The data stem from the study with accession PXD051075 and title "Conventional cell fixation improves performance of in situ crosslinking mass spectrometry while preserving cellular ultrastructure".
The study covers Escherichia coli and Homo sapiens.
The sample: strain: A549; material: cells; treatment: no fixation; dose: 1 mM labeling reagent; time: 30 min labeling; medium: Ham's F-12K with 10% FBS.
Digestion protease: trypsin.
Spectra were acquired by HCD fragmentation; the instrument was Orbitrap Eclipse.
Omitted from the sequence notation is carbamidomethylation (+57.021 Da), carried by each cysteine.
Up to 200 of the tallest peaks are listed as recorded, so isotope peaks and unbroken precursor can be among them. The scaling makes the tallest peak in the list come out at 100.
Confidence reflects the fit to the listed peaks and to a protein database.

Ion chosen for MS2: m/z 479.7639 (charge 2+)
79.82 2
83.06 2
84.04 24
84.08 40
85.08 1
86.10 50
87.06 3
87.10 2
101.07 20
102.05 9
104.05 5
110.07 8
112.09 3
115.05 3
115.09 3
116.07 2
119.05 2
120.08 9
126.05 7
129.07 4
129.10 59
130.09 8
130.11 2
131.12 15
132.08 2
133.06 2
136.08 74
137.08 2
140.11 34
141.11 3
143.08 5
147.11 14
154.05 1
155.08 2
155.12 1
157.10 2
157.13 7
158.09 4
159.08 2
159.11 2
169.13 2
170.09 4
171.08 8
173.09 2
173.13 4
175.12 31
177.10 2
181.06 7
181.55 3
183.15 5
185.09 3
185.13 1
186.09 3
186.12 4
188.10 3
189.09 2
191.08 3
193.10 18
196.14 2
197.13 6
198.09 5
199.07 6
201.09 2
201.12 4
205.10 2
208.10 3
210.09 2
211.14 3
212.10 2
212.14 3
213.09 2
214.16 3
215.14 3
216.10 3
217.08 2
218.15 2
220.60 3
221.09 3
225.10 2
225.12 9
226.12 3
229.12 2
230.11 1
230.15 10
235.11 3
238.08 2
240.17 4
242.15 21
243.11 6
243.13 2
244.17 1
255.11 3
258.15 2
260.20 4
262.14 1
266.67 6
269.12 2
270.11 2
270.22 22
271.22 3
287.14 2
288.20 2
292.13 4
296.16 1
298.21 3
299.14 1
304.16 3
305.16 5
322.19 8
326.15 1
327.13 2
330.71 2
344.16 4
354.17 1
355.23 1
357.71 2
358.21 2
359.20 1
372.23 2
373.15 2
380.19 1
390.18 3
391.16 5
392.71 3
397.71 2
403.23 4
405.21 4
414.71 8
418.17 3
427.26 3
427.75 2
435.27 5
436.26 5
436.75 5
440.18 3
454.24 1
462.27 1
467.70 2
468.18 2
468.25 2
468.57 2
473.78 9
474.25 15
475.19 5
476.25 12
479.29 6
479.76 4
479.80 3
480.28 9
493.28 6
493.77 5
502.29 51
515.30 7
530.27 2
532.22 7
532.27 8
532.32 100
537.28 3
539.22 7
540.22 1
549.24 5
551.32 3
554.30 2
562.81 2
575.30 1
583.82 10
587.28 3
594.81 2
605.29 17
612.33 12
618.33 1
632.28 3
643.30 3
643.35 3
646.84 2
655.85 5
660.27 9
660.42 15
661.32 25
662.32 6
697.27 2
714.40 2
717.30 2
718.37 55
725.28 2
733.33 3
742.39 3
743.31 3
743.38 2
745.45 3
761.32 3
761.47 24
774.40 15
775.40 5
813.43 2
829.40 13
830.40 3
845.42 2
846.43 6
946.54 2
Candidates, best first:
1. K[Propionyl]LEEVER	75%
Observed mass: 957.513 Da
Explained peaks: 84.04 = E-H2O immonium | 86.10 = L/I immonium | 87.10 = L/I immonium isotope | 102.05 = E immonium | 112.09 = R-NH3 immonium | 157.13 = a1 | 158.09 = y1-NH3 | 175.12 = y1 | 270.22 = a2 | 271.22 = a2 isotope | 287.14 = y2-NH3 | 298.21 = b2 | 304.16 = y2 | 392.71 = b6^2+ | 403.23 = y3 | 427.26 = b3 | 479.76 = precursor^2+ | 532.27 = y4 | 643.30 = y5-H2O | 661.32 = y5 | 662.32 = y5 isotope | 774.40 = y6 | 775.40 = y6 isotope